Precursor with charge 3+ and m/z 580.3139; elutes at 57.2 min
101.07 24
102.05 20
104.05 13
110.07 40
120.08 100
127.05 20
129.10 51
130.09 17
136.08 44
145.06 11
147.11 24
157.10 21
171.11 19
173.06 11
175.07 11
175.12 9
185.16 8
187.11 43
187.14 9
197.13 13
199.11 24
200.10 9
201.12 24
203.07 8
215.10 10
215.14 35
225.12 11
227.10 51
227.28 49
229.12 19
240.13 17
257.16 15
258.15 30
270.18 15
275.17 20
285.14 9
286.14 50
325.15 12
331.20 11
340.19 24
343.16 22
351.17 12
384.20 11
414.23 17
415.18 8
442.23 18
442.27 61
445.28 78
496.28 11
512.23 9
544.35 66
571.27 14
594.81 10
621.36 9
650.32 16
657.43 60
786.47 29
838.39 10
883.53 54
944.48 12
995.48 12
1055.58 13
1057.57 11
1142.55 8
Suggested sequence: GDLGVEIGDPELVGIQK, firm
Modified residues: none
Molecular formula: C76H127N19O27
Calculated monoisotopic mass: 1737.9149 Da
Share of listed intensity explained: 52%
Precursor neutral mass: 1737.920 Da
Residues the ladder does not order: G1-D2, G8-D9, G14-I15
Fragment assignments: 445.28 is y4 | 544.35 is y5 | 442.27 is y8^2 | 657.43 is y6 | 883.53 is y8 | 129.10 is y1-H2O | 286.14 is b3 | 258.15 is a3 | 786.47 is y7 | 340.19 is int(PEL) | 101.07 is immonium Q | 147.11 is y1 | 343.16 is b4 | 102.05 is immonium E | 275.17 is y2 | 442.23 is b5 | 130.09 is y1-NH3 | 414.23 is a5 | 270.18 is int(LGV) | 257.16 is y2-H2O | 571.27 is b6 | 1055.58 is y10 | 325.15 is b4-H2O | 173.06 is b2 | 145.06 is a2 | 496.28 is int(PELVG) | 838.39 is b9-H2O | 415.18 is int(EIGD)

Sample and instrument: The proteins were cleaved with trypsin. Method used for fragmentation: HCD.